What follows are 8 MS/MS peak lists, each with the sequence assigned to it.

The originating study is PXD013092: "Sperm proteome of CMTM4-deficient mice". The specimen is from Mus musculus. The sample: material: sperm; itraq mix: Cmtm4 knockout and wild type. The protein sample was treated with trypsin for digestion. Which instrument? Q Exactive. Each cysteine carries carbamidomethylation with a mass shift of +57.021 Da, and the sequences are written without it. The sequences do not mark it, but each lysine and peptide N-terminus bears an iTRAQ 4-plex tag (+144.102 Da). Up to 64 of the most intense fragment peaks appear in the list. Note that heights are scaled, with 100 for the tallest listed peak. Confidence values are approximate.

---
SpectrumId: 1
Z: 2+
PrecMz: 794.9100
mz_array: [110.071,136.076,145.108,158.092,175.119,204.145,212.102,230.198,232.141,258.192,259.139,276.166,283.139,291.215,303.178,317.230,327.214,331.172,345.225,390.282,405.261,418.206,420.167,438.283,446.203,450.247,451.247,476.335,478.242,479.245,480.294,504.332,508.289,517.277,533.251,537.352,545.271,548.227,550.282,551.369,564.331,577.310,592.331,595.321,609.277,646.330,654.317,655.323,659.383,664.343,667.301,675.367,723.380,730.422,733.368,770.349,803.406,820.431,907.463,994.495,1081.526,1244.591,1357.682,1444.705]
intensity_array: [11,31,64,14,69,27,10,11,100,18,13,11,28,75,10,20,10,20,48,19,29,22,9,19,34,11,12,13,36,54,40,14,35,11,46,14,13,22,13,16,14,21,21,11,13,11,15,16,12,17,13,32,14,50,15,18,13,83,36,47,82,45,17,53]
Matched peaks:
232.14 → b(1)
820.43 → y(8)
1081.53 → y(11)
175.12 → y(1)
145.11 → cleaved tag
345.23 → b(2)
994.50 → y(10)
1244.59 → y(12)
480.29 → a(3)
907.46 → y(9)
508.29 → b(3)
446.20 → int. PGGAY
136.08 → immonium Y
283.14 → int. PGGA
204.15 → a(1)
577.31 → b(4)-H2O
317.23 → a(2)
664.34 → b(5)-H2O
1357.68 → y(13)
723.38 → y(7)
158.09 → y(1)-NH3
259.14 → y(2)-NH3
803.41 → y(8)-NH3
545.27 → int. PGGAYV
276.17 → y(2)
595.32 → b(4)
212.10 → int. PGG
327.21 → b(2)-H2O
Peptide call: SLYSSSPGGAYVTR
Confidence: firm
Other possibilities: none
Mods: only the fixed ones
Precursor error: +2.5 ppm
Cleavages seen: 9 of 13
Species: Mus musculus
Observed mass: 1587.805 Da
Stretches of unproven order: G8-V12

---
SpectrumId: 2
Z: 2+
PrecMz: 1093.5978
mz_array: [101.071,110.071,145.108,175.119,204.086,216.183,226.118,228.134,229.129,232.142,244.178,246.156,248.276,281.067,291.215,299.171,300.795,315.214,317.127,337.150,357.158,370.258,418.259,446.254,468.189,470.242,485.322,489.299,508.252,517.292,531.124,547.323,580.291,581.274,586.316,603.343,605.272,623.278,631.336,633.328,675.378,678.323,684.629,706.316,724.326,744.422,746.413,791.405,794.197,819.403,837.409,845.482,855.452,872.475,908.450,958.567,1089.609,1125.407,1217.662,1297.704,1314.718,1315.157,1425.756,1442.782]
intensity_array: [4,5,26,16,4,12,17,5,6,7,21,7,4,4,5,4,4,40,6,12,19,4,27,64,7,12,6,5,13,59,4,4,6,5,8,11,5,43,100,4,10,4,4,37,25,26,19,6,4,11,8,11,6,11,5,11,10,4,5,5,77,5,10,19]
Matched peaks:
631.34 → b(5)
1314.72 → y(13)
446.25 → b(3)
517.29 → b(4)
315.21 → b(2)
418.26 → a(3)
744.42 → b(6)
145.11 → cleaved tag
244.18 → b(1)
1442.78 → y(14)
357.16 → int. PQM
746.41 → y(8)
226.12 → int. QP
175.12 → y(1)
216.18 → a(1)
470.24 → int. PQML
603.34 → a(5)
845.48 → y(9)
872.48 → b(7)
958.57 → y(10)
1425.76 → y(14)-NH3
675.38 → y(7)
1089.61 → y(11)
246.16 → y(2)
229.13 → y(2)-NH3
855.45 → b(7)-NH3
317.13 → int. MAN
1217.66 → y(12)
1297.70 → y(13)-NH3
489.30 → a(4)
228.13 → int. NI
299.17 → int. ANI
101.07 → immonium Q
547.32 → y(5)
Peptide call: VAMANIQPQMLVAGATSIAR
Confidence: firm
Other possibilities: none
Mods: only the fixed ones
Precursor error: -1.0 ppm
Cleavages seen: 16 of 19
Species: Mus musculus
Observed mass: 2185.181 Da
Stretches of unproven order: G14-A15, T16-I18

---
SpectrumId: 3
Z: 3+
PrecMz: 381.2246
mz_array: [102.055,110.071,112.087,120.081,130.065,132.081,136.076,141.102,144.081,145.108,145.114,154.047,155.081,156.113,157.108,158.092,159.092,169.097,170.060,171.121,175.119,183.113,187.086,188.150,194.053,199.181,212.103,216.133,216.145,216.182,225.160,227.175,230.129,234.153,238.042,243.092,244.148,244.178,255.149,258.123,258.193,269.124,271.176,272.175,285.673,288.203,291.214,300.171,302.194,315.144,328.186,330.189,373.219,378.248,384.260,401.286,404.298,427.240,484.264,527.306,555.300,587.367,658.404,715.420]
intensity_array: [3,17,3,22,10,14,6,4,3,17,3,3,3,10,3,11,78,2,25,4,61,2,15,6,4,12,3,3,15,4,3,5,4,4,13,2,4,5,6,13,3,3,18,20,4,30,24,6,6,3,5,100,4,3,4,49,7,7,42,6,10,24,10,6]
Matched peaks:
330.19 → b(2)
159.09 → immonium W
175.12 → y(1)
401.29 → y(3)
484.26 → b(4)
288.20 → y(2)
587.37 → y(4)
272.18 → int. WI-CO
271.18 → y(2)-NH3
145.11 → cleaved tag
216.15 → b(1)
258.12 → int. AW
199.18 → int. IL-CO
158.09 → y(1)-NH3
555.30 → b(5)
658.40 → y(5)
427.24 → b(3)
300.17 → int. WI
527.31 → a(5)
188.15 → a(1)
715.42 → y(6)
302.19 → a(2)
227.18 → int. IL
384.26 → y(3)-NH3
230.13 → int. AW-CO
285.67 → y(4)-NH3^2
269.12 → int. NPG
155.08 → int. PG
212.10 → int. NP
157.11 → y(1)-H2O
112.09 → immonium R-NH3
315.14 → int. GAW
Peptide call: ANPGAWILR
Confidence: firm
Other possibilities: none
Mods: only the fixed ones
Precursor error: -0.5 ppm
Cleavages seen: 8 of 8
Species: Mus musculus
Observed mass: 1140.652 Da
Stretches of unproven order: none

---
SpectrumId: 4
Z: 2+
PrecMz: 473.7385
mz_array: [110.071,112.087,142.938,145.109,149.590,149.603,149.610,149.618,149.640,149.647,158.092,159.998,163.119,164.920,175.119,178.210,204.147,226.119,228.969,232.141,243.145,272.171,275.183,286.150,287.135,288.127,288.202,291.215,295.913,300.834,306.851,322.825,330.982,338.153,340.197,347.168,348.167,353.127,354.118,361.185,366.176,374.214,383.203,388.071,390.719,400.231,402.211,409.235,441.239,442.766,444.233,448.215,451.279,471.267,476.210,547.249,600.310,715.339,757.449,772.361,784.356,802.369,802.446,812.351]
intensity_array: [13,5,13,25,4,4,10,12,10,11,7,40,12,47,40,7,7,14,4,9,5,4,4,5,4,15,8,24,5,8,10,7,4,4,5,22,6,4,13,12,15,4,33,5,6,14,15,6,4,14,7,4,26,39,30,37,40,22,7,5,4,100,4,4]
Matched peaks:
175.12 → y(1)
600.31 → y(5)
471.27 → y(4)
547.25 → b(4)
383.20 → y(3)-NH3
476.21 → b(3)
145.11 → cleaved tag
347.17 → b(2)
715.34 → y(6)
400.23 → y(3)
232.14 → b(1)
158.09 → y(1)-NH3
204.15 → a(1)
112.09 → immonium R-NH3
772.36 → b(6)
286.15 → y(2)-NH3
448.22 → a(3)
Peptide call: SDEAPQR
Confidence: firm
Other possibilities: none
Mods: only the fixed ones
Precursor error: -1.4 ppm
Cleavages seen: 5 of 6
Species: Mus musculus
Observed mass: 945.462 Da
Stretches of unproven order: P5-Q6

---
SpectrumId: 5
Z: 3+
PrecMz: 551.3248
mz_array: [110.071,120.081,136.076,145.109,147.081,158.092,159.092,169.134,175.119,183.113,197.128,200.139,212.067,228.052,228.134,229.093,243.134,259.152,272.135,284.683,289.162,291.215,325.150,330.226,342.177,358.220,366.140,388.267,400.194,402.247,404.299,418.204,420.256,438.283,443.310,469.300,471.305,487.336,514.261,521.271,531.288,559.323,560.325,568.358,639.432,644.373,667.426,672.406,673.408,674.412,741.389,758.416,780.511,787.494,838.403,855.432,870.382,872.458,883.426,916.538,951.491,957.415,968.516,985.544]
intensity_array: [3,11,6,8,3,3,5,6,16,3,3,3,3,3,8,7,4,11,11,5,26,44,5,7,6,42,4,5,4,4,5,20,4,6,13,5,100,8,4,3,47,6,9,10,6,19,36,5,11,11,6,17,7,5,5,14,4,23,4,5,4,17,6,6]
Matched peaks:
471.31 → b(3)
531.29 → y(4)
358.22 → b(2)
667.43 → b(5)
289.16 → y(2)
872.46 → y(7)
418.20 → y(3)
644.37 → y(5)
758.42 → y(6)
175.12 → y(1)
855.43 → y(7)-NH3
443.31 → a(3)
259.15 → b(1)
272.14 → y(2)-NH3
568.36 → b(4)
228.13 → int. LN
145.11 → cleaved tag
780.51 → b(6)
330.23 → a(2)
229.09 → int. NN
985.54 → y(8)
968.52 → y(8)-NH3
741.39 → y(6)-NH3
639.43 → a(5)
169.13 → int. PV-CO
342.18 → int. LNN
400.19 → y(3)-H2O
514.26 → y(4)-NH3
243.13 → int. LE
197.13 → int. PV
158.09 → y(1)-NH3
200.14 → int. LN-CO
Peptide call: NVLPVLNNLLENR
Confidence: firm
Other possibilities: none
Mods: only the fixed ones
Precursor error: -0.8 ppm
Cleavages seen: 12 of 12
Species: Mus musculus
Observed mass: 1650.953 Da
Stretches of unproven order: none

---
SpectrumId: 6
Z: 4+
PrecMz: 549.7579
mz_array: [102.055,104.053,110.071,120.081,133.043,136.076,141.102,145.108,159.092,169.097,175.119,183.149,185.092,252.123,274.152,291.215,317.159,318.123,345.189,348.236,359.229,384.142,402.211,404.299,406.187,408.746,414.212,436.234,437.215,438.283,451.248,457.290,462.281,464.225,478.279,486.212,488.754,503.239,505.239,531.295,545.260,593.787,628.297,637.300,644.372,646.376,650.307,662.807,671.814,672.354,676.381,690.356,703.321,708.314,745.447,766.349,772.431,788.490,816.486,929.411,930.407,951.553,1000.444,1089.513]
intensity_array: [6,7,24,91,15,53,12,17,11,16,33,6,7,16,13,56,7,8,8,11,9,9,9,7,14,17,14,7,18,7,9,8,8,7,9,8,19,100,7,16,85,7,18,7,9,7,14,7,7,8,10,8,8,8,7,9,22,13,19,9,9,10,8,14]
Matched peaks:
503.24 → y(4)
120.08 → immonium F
545.26 → b(8)^2
175.12 → y(1)
110.07 → immonium H
628.30 → b(10)-H2O^2
145.11 → cleaved tag
169.10 → int. AP
252.12 → y(4)^2
133.04 → immonium C(cam)
1089.51 → b(8)
406.19 → y(3)
650.31 → y(5)
414.21 → b(6)^2
274.15 → b(1)
141.10 → int. AP-CO
318.12 → y(2)-NH3
345.19 → b(2)
486.21 → y(4)-NH3
708.31 → b(11)-H2O^2
690.36 → b(5)
672.35 → b(5)-H2O
185.09 → int. PS
593.79 → b(9)^2
637.30 → b(10)^2
102.06 → immonium E
Peptide call: EAPFTHFDPSCLFPACR
Confidence: firm
Other possibilities: none
Mods: only the fixed ones
Precursor error: -1.1 ppm
Cleavages seen: 11 of 16
Species: Mus musculus
Observed mass: 2195.002 Da
Stretches of unproven order: P3-T5, F7-D8, C11-L12, A15-C16

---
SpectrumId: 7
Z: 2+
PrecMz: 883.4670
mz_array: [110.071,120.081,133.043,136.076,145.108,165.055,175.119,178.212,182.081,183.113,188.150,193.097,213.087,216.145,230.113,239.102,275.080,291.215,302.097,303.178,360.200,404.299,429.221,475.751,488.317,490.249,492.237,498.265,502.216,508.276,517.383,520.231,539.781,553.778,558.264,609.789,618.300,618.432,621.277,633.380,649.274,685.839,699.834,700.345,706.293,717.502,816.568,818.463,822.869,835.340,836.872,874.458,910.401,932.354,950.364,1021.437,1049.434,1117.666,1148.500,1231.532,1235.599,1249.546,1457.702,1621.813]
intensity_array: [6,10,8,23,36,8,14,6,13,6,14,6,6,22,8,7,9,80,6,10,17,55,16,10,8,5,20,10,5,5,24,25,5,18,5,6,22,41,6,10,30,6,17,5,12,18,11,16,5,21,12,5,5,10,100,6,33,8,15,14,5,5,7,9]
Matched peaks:
950.36 → b(8)
291.22 → y(1)
404.30 → y(2)
618.43 → y(4)
145.11 → cleaved tag
1049.43 → b(9)
649.27 → b(5)
520.23 → b(4)
517.38 → y(3)
216.15 → b(1)
835.34 → b(7)
492.24 → a(4)
717.50 → y(5)
360.20 → b(3)
1148.50 → b(10)
1231.53 → b(11)-H2O
188.15 → a(1)
706.29 → b(6)
816.57 → y(6)
303.18 → b(2)
932.35 → b(8)-H2O
133.04 → immonium C(cam)
1117.67 → y(9)
1457.70 → b(13)-H2O
621.28 → a(5)
302.10 → int. GED
1021.44 → a(9)
874.46 → p-H2O^2
1249.55 → b(11)
502.22 → b(4)-H2O
Peptide call: ASGCEGEDVVTLLK
Confidence: firm
Other possibilities: none
Mods: only the fixed ones
Precursor error: +1.3 ppm
Cleavages seen: 13 of 13
Species: Mus musculus
Observed mass: 1764.919 Da
Stretches of unproven order: none

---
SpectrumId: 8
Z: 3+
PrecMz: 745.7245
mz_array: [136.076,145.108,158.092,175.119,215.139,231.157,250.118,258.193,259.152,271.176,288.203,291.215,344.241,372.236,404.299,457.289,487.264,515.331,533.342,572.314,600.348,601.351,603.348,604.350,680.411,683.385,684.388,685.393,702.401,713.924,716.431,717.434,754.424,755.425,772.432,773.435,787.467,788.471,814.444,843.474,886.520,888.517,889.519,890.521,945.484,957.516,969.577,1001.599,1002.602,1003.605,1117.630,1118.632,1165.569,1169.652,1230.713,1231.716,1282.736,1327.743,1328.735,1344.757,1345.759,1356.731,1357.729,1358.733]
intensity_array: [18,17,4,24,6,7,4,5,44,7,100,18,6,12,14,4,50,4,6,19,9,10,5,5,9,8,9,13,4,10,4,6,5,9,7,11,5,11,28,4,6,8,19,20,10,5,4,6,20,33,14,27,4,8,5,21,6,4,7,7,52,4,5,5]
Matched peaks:
814.44 → b(6)
572.31 → b(4)
291.22 → y(1)
136.08 → immonium Y
145.11 → cleaved tag
404.30 → y(2)
945.48 → b(7)
680.41 → y(4)
533.34 → y(3)
258.19 → b(1)
957.52 → y(6)
457.29 → b(3)
843.47 → y(5)
515.33 → y(3)-H2O
1165.57 → b(9)
Peptide call: IAQDLEMYGINYFEIK
Confidence: firm
Other possibilities: none
Mods: only the fixed ones
Precursor error: -0.9 ppm
Cleavages seen: 12 of 15
Species: Mus musculus
Observed mass: 2234.152 Da
Stretches of unproven order: A2-Q3, L5-E6, Y8-G9